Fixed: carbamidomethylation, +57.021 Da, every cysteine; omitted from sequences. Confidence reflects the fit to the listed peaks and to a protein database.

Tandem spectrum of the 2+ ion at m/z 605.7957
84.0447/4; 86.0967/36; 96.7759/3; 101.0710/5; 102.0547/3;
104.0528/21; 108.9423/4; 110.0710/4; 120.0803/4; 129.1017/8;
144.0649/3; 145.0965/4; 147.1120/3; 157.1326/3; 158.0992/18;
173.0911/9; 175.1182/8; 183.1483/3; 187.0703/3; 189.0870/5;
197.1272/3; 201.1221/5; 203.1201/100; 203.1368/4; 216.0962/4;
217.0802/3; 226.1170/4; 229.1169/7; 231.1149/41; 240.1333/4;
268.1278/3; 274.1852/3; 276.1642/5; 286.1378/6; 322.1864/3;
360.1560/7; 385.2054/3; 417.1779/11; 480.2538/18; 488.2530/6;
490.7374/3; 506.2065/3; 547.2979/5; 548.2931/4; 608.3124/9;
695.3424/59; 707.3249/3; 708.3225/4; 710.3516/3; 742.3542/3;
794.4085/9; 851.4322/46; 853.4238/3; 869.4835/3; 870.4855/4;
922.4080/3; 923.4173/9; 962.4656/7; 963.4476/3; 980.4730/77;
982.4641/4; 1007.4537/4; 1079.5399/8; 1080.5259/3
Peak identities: a2 = 203.1201 | y9 = 980.4730 | y6 = 695.3424 | y8 = 851.4322 | b2 = 231.1149 | imm M = 104.0528 | y4 = 480.2538 | b4 = 417.1779 | y5 = 608.3124 | y7 = 794.4085 | y1 = 175.1182 | y10 = 1079.5399 | y9-H2O = 962.4656 | internal VE = 229.1169 | b3 = 360.1560 | internal VEG = 286.1378 | internal VE-CO = 201.1221 | y2 = 276.1642 | imm Q = 101.0710 | imm F = 120.0803 | internal SQ = 216.0962 | imm E-H2O = 84.0447 | imm E = 102.0547 | y9-NH3 = 963.4476 | internal EG = 187.0703 | y9++ = 490.7374 | internal VEGV = 385.2054 | internal VEG-H2O = 268.1278
ID: MVEGVSQGFTR
Assignment confidence: 99%
PTMs: none | Formula: C51H83N15O17S | Precursor error: -3.6 ppm | Intensity explained: 72% | Bond coverage: 9 of 10 | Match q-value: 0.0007 | Peptide ends: one end was not made by the enzyme

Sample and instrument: Cleaved with trypsin. Instrument: Q Exactive (fragmentation by HCD).